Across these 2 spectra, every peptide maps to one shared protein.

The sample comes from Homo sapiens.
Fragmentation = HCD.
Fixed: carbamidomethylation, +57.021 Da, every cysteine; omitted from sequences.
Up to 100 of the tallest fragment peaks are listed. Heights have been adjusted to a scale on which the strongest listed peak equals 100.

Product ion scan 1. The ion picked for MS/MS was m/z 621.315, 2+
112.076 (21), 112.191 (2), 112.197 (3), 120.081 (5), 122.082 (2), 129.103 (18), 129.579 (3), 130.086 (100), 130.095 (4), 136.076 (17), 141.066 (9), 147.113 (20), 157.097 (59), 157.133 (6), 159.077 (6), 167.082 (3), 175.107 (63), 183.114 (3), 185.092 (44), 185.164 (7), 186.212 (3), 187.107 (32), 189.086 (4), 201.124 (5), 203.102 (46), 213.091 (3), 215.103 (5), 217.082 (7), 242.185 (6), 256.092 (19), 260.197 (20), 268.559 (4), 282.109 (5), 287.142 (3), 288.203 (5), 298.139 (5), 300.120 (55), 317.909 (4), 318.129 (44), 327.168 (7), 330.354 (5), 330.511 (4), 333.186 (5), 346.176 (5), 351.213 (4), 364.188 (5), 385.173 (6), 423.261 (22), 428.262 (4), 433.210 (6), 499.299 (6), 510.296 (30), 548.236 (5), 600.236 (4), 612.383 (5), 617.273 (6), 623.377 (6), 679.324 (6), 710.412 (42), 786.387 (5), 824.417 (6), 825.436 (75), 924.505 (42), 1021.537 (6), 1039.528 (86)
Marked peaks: 147.113 is y(1); 260.197 is y(2); 423.261 is y(3); 510.296 is y(4); 623.377 is y(5); 710.412 is y(6); 825.436 is y(7); 924.505 is y(8); 1039.528 is y(9); 203.102 is b(2); 318.129 is b(3); 129.103 is y(1)-18; 130.086 is y(1)-17; 242.185 is y(2)-18; 185.092 is b(2)-18; 300.120 is b(3)-18; 175.107 is a(2); 183.114 is internal SL-18; 187.107 is internal DV-28; 189.086 is internal TD-28; 201.124 is internal SL; 215.103 is internal DV; 217.082 is internal TD; 346.176 is internal LSY-18; 364.188 is internal LSY; 136.076 is imm Y
Peptide: TTDVDSLSYLK
Reliability: 0.99

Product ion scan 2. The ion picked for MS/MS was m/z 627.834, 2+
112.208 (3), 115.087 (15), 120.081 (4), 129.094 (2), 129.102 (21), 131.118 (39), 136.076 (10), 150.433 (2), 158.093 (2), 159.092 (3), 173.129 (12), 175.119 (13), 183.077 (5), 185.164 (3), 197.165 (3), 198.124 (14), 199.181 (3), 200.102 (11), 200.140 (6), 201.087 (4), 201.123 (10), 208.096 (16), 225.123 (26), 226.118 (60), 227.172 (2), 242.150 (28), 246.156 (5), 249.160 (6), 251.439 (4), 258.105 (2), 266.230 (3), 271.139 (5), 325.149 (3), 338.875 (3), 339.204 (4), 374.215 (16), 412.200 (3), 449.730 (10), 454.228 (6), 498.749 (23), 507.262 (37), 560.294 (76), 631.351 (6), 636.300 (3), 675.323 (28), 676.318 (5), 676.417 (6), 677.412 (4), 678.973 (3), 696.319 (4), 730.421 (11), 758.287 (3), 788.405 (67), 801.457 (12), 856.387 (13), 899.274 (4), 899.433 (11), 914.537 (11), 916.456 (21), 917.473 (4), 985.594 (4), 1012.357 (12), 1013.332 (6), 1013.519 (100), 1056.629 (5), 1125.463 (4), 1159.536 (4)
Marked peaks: 175.119 is y(1); 246.156 is y(2); 374.215 is y(3); 560.294 is y(4); 675.323 is y(5); 788.405 is y(6); 916.456 is y(7); 1013.519 is y(8); 507.262 is y(8)^2; 242.150 is b(2); 339.204 is b(3); 158.093 is y(1)-17; 899.433 is y(7)-17; 449.730 is y(7)-18^2; 498.749 is y(8)-17^2; 225.123 is b(2)-17; 198.124 is internal QP-28; 200.102 is internal QA; 226.118 is internal QP; 454.228 is internal PQLD; 159.092 is imm W
Peptide: LQPQLDWQAR
Reliability: 0.99

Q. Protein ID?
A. Transport and Golgi organization protein 2 homolog (TANGO2, Q6ICL3).

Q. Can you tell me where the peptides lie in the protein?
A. LQPQLDWQAR (77-86), TTDVDSLSYLK (97-107).

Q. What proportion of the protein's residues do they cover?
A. 8% of the sequence (21 out of 276 residues).